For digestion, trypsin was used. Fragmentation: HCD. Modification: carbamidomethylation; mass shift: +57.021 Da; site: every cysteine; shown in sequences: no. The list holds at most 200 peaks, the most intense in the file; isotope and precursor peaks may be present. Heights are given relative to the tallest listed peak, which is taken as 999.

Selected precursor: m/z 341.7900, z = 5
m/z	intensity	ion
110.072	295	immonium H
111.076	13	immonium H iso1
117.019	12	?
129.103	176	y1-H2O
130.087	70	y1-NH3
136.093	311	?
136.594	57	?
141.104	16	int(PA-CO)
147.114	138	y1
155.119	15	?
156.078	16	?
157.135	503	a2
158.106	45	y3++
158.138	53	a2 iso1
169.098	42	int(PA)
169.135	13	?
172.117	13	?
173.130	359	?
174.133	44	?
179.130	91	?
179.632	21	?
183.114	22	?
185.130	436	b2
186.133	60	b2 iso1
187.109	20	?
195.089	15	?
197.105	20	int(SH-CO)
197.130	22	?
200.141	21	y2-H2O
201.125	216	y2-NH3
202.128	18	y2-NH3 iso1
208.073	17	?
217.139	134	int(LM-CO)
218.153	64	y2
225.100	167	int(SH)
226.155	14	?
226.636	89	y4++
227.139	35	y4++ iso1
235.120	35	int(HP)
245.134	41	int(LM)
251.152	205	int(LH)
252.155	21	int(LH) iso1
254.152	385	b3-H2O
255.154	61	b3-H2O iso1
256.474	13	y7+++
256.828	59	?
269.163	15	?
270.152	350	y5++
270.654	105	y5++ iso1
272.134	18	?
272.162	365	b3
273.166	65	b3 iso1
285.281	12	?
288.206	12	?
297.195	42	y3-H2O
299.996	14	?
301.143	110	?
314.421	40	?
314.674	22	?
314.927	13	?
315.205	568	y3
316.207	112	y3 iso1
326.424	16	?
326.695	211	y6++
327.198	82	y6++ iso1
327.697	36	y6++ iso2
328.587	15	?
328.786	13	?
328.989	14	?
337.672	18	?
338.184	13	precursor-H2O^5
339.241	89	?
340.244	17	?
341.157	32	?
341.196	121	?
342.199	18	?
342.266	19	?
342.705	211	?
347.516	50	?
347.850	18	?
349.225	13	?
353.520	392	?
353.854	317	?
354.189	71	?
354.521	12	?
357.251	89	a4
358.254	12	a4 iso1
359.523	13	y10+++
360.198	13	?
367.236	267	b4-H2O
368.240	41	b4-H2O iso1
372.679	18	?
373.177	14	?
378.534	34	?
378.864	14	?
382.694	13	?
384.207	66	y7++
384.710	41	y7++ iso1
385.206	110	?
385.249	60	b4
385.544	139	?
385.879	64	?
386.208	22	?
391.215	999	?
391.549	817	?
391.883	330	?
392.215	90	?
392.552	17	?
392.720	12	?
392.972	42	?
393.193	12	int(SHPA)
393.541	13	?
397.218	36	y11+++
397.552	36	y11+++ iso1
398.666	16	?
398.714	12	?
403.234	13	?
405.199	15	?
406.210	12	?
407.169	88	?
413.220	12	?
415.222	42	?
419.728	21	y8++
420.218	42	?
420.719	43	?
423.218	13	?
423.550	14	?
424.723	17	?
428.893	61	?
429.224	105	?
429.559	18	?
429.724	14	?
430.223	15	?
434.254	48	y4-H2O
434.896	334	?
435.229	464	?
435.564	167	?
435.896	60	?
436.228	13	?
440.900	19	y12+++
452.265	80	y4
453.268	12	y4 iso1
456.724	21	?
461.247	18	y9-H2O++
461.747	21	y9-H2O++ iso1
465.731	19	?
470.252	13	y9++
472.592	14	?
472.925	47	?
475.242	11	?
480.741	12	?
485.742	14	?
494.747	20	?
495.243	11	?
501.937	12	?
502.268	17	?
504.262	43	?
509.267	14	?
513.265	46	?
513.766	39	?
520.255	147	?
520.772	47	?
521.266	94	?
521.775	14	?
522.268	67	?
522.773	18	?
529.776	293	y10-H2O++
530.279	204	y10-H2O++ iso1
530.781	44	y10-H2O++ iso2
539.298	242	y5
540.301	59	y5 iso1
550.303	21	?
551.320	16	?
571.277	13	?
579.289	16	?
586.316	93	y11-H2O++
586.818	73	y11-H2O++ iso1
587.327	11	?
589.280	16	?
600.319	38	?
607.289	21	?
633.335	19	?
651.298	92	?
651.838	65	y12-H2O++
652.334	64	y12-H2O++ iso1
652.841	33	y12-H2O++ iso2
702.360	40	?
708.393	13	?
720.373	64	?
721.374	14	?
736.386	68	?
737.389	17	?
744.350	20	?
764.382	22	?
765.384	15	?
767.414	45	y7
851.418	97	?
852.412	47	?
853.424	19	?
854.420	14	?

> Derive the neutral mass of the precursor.
From (m/z − 1.00728) × 5 we get 1703.914 Da.

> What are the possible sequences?
ALSLMLHTADISHPAK
ID confidence: 99%